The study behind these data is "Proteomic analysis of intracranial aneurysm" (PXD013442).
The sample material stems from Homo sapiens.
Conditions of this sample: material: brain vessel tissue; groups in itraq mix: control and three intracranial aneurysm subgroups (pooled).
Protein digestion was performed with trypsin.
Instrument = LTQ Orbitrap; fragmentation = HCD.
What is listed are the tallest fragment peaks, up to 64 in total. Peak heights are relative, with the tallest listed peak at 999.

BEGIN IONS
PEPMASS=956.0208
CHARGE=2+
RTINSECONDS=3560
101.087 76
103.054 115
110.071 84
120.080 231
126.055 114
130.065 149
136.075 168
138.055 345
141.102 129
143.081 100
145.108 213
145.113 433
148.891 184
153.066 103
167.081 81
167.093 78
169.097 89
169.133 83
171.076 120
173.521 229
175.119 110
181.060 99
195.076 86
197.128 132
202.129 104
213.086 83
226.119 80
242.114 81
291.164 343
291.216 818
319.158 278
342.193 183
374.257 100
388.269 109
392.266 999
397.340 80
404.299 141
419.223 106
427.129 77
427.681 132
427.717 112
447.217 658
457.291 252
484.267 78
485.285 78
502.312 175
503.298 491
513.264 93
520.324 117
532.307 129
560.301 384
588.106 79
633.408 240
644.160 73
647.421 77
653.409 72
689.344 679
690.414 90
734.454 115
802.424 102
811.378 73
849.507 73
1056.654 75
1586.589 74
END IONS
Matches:
1. (itraq4)-C(pam)QLEINFNTLQTK(itraq4), probability 0.90
Error: +5.0 ppm | Matched intensity: 51% | Bond coverage: 10 of 12 | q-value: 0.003 | Stretches of unproven order: N6-N8
Ions assigned: 291.216 is y1, 392.266 is y2, 520.324 is y3, 633.408 is y4, 734.454 is y5, 319.158 is b1, 447.217 is b2, 560.301 is b3, 689.344 is b4, 802.424 is b5, 374.257 is y2-H2O, 502.312 is y3-H2O, 503.298 is y3-NH3, 291.164 is a1, 419.223 is a2, 532.307 is a3, 120.080 is imm F